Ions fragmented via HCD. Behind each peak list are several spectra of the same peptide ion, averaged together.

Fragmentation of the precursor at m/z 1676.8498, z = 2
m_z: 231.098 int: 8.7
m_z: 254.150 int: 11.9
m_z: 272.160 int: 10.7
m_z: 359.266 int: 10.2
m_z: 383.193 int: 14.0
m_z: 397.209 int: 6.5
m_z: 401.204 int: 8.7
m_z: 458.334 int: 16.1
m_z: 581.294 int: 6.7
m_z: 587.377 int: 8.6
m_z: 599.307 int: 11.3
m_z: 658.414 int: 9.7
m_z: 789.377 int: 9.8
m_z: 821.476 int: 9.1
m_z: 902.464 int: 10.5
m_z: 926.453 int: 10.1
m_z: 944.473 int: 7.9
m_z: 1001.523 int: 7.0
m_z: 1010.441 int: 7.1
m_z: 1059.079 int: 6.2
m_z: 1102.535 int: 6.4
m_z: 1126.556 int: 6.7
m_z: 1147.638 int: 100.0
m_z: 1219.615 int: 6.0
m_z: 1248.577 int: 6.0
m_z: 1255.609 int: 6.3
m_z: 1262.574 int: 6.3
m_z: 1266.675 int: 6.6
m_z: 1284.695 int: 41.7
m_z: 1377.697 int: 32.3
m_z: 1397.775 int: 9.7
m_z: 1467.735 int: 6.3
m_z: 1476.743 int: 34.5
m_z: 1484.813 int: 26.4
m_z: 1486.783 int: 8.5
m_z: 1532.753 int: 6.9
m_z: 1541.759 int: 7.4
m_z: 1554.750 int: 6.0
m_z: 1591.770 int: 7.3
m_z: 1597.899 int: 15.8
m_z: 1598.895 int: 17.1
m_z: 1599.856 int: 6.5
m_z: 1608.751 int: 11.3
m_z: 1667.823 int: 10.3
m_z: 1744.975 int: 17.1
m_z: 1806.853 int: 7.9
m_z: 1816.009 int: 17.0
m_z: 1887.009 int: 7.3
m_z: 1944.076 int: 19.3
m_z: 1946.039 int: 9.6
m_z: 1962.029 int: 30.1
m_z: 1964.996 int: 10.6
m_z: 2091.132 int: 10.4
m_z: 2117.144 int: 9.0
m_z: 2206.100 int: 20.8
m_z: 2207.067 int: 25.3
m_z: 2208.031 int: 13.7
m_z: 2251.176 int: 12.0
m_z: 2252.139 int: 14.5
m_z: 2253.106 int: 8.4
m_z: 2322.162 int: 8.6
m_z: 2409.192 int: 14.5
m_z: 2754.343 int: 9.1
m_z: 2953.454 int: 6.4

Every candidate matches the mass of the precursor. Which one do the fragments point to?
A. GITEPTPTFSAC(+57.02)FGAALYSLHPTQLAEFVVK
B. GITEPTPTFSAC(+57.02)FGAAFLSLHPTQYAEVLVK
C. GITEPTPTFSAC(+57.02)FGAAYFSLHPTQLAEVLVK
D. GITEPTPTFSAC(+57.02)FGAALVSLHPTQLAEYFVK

Pick B, GITEPTPTFSAC(+57.02)FGAAFLSLHPTQYAEVLVK.

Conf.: 0.99
Peak annotations:
- internal-TE, 231.098
- b3-H2O, 254.150
- b3, 272.160
- y3, 359.266
- b4-H2O, 383.193
- internal-PTPT, 397.209
- b4, 401.204
- y4, 458.334
- b6-H2O, 581.294
- y5, 587.377
- b6, 599.307
- y6, 658.414
- y7, 821.476
- b9-H2O, 926.453
- b9, 944.473
- b11, 1102.535
- y10, 1147.638
- b12, 1262.574
- y11-H2O, 1266.675
- y11, 1284.695
- y25 2+, 1377.697
- y12, 1397.775
- y27 2+, 1476.743
- y13, 1484.813
- y28-NH3 2+, 1532.753
- y29 2+, 1591.770
- y14, 1597.899
- y14 M+1, 1598.895
- b16, 1608.751
- parent-H2O 2+, 1667.823
- y15, 1744.975
- y16, 1816.009
- y17, 1887.009
- y18, 1944.076
- y19, 2091.132
- b21, 2206.100
- y20, 2251.176
- y21, 2322.162
- y22, 2409.192
- y25, 2754.343